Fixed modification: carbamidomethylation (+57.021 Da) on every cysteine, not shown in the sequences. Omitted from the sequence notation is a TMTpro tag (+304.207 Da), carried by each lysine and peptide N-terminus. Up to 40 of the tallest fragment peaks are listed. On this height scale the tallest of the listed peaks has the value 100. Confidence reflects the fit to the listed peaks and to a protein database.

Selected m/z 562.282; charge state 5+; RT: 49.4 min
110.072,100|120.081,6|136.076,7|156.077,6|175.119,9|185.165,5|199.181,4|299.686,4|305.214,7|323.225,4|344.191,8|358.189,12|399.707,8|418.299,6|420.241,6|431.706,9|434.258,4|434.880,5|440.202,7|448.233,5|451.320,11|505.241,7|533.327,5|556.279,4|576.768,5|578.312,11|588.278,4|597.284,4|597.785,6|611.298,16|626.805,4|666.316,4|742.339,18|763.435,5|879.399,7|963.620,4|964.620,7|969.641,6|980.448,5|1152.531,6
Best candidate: ESGHM(+15.99)FPSHLLVTATHMYCLR, high, 99%
Mods: oxidation on M5
Elemental formula: C117[13C]7H192N32[15N]2O34S3
Intensity explained: 70%
Bond coverage: 13 of 20
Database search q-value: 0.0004
Source protein: TBC1 domain family member 23 (TBC1D23, Q9NUY8)
Position in protein: 601-621
Measured neutral mass: 2806.374 Da
Order not shown by the fragments: S2-G3, P7-S8, H9-V12, T13-A14, C19-L20
Interpreted peaks: Imm-H (110.072), Imm-F (120.081), Imm-Y (136.076), y(1) (175.119), whole tag (305.214), b(4)(2+) (358.189), b(5)(2+) (431.706), b(1) (434.258), y(6)(2+) (440.202), y(3) (448.233), b(6)(2+) (505.241), y(9)(2+) (576.768), b(3) (578.312), b(8)-H2O(2+) (588.278), b(8)(2+) (597.284), b(8)(2+) iso1 (597.785), y(4) (611.298), y(5) (742.339), y(6) (879.399), y(7) (980.448), y(9) (1152.531)

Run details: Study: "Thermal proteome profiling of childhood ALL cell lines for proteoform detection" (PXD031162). The sample comes from Homo sapiens. Thermal proteome profiling of 20 childhood B cell precursor acute lymphoblastic leukemia cell lines was used to detect functional proteoform groups from peptide melting curves and to link proteoform thermal stability to drug sensitivity. Each TMTpro 16-plex set combines eight heating temperatures (41–63 °C) of two cell lines and was deeply fractionated by HiRIEF before LC-MS/MS. Sample details: material: cells; health: childhood B cell precursor acute lymphoblastic leukemia; extract: soluble protein after heat treatment; fraction: 55. The peptides come from proteins digested with trypsin. Fragmentation by HCD; spectra measured on Q Exactive HF.